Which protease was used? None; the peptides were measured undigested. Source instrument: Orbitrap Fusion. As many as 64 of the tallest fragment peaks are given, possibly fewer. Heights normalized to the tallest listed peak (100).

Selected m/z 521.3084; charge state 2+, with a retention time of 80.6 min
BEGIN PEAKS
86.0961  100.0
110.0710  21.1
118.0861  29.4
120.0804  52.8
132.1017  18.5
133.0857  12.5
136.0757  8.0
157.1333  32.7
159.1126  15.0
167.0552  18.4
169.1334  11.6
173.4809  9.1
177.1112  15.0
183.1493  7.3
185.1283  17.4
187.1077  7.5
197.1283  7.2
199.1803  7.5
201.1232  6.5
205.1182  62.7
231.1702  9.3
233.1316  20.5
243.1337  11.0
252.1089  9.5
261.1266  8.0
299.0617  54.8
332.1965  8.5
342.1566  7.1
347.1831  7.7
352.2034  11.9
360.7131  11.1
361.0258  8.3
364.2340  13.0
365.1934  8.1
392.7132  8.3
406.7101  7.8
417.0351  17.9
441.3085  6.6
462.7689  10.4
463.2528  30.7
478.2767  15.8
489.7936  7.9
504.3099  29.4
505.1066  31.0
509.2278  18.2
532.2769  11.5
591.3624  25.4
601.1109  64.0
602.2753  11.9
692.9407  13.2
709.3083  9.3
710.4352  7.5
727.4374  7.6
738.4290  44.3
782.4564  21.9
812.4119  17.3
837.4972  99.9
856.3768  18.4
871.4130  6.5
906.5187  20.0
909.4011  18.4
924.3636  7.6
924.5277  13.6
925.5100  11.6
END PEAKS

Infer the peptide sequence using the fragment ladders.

Precursor neutral mass is 1040.602 Da (m/z 521.3084, charge state 2+).

Take a proton (1.007) as the start and read the b series from the N-terminus:
b(n) 364.2340: +363.2267 = residues left unassigned
b(n) 478.2767: +114.0427 = N
b(n) 591.3624: +113.0857 = L/I
b(n) 738.4290: +147.0666 = F
b(n) 837.4972: +99.0682 = V
b(n) 924.5277: +87.0305 = S
Mass difference, last b ion to MH+ minus H2O: 99.07 = V

That gives [gap 363.2267]NLFVSV; these steps do not settle the rest. L stands for leucine or isoleucine, which have the same mass.

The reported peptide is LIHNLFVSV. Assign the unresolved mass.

- LIH: calculated 363.227, observed 363.2267
Whole peptide: calculated 1040.602 Da, measured 1040.602.

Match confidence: 99%
Explained peaks: L/I immonium 86.10, b7+ 837.50, y2+ 205.12, F immonium 120.08, b6+ 738.43, y1+ 118.09, b5+ 591.36, H immonium 110.07, b8-H2O+ 906.52, b4+ 478.28, b8+ 924.53, b3+ 364.23, b6-H2O++ 360.71, b8++ 462.77, HN internal 252.11, IHN internal 365.19, a2+ 199.18, y2-H2O+ 187.11, a6+ 710.44
Likely interfering peptide: ALFAETM(ox)EL, charge 2, m/z 520.75; its peaks: y1+ 132.10, b2+ 185.13, b3+ 332.20, y4+ 509.23, b5+ 532.28, y6+ 709.31, y7+ 856.38, b8+ 909.40